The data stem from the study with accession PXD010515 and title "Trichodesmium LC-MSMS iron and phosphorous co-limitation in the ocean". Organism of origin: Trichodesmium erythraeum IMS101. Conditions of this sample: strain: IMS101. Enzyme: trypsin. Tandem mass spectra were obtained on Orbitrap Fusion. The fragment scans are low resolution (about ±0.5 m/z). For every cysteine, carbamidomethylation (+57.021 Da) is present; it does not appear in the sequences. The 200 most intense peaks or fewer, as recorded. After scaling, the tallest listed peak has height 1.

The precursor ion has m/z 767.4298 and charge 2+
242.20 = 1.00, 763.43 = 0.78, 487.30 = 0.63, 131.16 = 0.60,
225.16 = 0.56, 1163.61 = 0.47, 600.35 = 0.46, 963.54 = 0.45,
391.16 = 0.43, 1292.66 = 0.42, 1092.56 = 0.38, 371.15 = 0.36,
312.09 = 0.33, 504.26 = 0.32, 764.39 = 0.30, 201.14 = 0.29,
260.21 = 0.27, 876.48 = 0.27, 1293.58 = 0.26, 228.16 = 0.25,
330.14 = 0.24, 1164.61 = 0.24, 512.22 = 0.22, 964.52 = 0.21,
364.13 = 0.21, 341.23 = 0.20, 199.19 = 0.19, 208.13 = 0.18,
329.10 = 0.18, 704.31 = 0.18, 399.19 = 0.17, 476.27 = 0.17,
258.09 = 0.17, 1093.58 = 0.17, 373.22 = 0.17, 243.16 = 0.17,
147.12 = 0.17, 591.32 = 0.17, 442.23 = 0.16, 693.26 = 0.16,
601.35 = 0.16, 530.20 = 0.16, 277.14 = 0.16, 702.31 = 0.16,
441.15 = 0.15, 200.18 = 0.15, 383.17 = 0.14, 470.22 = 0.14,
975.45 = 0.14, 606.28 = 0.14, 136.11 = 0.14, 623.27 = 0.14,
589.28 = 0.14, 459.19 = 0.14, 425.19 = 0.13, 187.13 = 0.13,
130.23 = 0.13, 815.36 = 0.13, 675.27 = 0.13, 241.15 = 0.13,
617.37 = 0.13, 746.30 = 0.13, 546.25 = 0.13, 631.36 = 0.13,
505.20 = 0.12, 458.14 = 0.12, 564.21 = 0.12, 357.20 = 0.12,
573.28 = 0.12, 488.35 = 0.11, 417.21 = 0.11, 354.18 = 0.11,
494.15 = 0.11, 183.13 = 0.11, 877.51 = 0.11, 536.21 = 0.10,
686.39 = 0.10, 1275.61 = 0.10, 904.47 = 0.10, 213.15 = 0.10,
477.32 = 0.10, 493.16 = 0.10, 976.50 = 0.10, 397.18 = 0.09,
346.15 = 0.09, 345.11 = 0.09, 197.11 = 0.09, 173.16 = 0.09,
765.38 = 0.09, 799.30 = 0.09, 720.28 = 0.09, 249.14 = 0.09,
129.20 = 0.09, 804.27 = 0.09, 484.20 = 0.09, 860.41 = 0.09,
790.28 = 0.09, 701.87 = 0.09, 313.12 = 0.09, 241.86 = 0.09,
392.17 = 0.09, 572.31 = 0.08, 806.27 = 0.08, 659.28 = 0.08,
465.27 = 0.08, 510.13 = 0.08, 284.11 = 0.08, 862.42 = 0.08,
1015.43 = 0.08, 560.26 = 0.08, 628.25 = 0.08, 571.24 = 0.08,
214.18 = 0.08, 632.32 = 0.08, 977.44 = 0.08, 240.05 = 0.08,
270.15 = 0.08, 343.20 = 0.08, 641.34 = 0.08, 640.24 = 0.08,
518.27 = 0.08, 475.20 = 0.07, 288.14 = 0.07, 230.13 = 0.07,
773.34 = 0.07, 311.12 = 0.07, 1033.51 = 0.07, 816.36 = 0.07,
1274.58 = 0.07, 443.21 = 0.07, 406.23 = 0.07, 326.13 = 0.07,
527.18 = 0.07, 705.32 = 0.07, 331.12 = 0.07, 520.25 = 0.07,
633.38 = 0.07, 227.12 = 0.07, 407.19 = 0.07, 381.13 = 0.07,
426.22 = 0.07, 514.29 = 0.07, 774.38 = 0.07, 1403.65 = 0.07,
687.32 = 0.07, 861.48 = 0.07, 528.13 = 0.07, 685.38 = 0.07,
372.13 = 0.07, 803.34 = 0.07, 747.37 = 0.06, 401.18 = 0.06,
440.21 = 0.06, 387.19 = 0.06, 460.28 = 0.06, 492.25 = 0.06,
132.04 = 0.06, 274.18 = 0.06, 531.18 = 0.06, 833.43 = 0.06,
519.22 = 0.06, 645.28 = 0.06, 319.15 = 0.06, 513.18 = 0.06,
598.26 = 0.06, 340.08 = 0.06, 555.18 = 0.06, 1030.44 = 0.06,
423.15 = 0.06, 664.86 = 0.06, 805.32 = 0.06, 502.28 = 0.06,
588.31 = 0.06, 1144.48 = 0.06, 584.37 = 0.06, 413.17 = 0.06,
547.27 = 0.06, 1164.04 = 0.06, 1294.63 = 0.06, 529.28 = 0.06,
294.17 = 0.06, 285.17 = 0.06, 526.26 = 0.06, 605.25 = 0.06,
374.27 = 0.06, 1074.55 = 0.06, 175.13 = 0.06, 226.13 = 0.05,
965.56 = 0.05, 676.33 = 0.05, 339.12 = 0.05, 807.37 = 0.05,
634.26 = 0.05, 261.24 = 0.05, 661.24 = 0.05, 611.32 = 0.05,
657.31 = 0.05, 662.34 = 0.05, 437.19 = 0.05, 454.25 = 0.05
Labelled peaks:
147.12  y1
260.21  y2
373.22  y3
487.30  y4
600.35  y5
763.43  y6
876.48  y7
963.54  y8
1092.56  y9
1163.61  y10
1292.66  y11
242.20  b2
371.15  b3
442.23  b4
571.24  b5
1274.58  b11
470.22  y4-17
1074.55  y9-18
1275.61  y11-17
1403.65  y12-17
225.16  b2-17
354.18  b3-17
425.19  b4-17
640.24  b6-18
1030.44  b9-17
1144.48  b10-17
343.20  a3
136.11  immonium Y
372.13  b3 13C
374.27  y3 13C
488.35  y4 13C
601.35  y5 13C
764.39  y6 13C
877.51  y7 13C
964.52  y8 13C
1093.58  y9 13C
1293.58  y11 13C
Proposed peptide: LQEAESIYINILK (very high, 99%)
Modified residues: none | Formula: C70H116N16O22 | Theoretical neutral mass: 1532.8450 Da | Explained intensity: 35% | From protein: Methyltransferase FkbM family (Tery_1251, Q116H8) | Species: Trichodesmium erythraeum